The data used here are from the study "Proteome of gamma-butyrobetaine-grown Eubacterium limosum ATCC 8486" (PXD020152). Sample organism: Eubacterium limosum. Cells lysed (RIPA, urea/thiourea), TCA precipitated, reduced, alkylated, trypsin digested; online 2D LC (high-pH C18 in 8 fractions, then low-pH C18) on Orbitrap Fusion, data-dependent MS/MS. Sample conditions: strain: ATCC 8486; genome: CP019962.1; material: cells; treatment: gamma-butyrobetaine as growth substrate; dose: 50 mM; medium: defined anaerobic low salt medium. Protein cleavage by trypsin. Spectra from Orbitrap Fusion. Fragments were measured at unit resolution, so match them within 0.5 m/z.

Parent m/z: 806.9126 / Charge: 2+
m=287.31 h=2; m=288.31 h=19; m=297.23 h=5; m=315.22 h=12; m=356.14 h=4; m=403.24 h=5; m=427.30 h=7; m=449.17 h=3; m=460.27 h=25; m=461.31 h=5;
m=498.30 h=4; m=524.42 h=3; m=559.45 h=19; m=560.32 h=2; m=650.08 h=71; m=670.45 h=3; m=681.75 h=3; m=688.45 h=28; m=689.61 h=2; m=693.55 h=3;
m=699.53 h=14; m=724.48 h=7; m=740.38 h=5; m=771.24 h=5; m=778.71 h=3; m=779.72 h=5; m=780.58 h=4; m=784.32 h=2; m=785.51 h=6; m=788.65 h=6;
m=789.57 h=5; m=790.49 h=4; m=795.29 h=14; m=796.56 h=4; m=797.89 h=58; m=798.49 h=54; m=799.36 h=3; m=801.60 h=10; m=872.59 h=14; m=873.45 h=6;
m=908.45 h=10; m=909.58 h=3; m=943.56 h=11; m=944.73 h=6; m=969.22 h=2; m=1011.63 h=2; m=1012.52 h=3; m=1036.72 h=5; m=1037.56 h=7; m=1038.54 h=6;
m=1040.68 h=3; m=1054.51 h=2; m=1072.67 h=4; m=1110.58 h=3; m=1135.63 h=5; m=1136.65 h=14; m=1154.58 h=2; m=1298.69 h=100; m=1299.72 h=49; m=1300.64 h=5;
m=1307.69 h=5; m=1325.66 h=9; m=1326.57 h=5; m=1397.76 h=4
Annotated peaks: 287.31 = a3; 288.31 = y2; 297.23 = b3-18; 315.22 = b3; 403.24 = y3; 460.27 = y4; 461.31 = y4 iso1; 524.42 = b5-17; 559.45 = y5; 560.32 = y5 iso1; 650.08 = y12^2+; 688.45 = y6; 689.61 = y6 iso1; 699.53 = y13^2+; 795.29 = b8-17; 797.89 = p-18^2+; 801.60 = y7; 872.59 = y8; 873.45 = y8 iso1; 908.45 = b9-17; 909.58 = b9-17 iso1; 943.56 = y9; 944.73 = y9 iso1; 1037.56 = b10-17; 1038.54 = b10-17 iso1; 1054.51 = b10; 1072.67 = y10; 1135.63 = b11-18; 1136.65 = b11-17; 1298.69 = y12; 1299.72 = y12 iso1; 1307.69 = b13-18; 1325.66 = b13; 1326.57 = b13 iso1; 1397.76 = y13
Peptide: QSVPEEAALEVGDIR [very strong]
Monoisotopic mass: 1611.8104 Da
Mass error: +0.1 ppm
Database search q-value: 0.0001
Precursor neutral mass: 1611.811 Da
Residues the ladder does not order: Q1-S2, P4-E5, I14-R15